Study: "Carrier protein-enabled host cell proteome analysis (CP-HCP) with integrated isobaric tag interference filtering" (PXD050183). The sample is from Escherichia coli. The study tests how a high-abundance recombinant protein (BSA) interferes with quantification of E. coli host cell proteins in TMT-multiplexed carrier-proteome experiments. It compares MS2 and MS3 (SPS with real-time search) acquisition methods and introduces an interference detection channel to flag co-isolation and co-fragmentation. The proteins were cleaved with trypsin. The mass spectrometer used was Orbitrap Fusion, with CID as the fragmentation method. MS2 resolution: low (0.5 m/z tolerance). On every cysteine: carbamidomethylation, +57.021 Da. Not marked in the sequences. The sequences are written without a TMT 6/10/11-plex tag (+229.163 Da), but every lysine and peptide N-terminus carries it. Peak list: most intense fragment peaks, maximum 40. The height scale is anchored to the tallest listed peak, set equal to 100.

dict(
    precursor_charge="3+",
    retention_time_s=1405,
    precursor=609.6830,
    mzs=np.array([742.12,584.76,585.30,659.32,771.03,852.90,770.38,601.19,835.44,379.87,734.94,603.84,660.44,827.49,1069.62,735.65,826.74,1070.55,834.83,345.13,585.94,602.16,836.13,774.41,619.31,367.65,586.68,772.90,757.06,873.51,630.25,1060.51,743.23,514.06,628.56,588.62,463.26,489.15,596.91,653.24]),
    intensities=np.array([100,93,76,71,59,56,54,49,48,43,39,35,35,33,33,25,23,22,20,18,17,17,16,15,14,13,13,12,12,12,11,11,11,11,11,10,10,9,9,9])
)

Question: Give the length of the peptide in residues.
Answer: Number of residues: 15.

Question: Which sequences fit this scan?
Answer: DSGLRPVVDSVNAIR 99%

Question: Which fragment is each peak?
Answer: 345.13 [b1]; 379.87 [b5²⁺]; 489.15 [b3]; 584.76 [b9²⁺]; 603.84 [parent-H2O³⁺]; 619.31 [b10-H2O²⁺]; 628.56 [b10²⁺]; 659.32 [y6]; 660.44 [y6 isotope]; 734.94 [b12²⁺]; 742.12 [y14²⁺]; 770.38 [b13²⁺]; 774.41 [y7]; 826.74 [b14²⁺]; 873.51 [y8]; 1069.62 [y10]; 1070.55 [y10 isotope]

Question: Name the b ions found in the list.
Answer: b1, b3, b5, b9, b10, b12, b13 and b14.

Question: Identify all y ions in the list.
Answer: y6, y7, y8, y10 and y14.

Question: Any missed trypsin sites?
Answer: None.

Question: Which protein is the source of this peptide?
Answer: Uncharacterized protein YiaF (yiaF, P0ADK2), residues 85 to 99.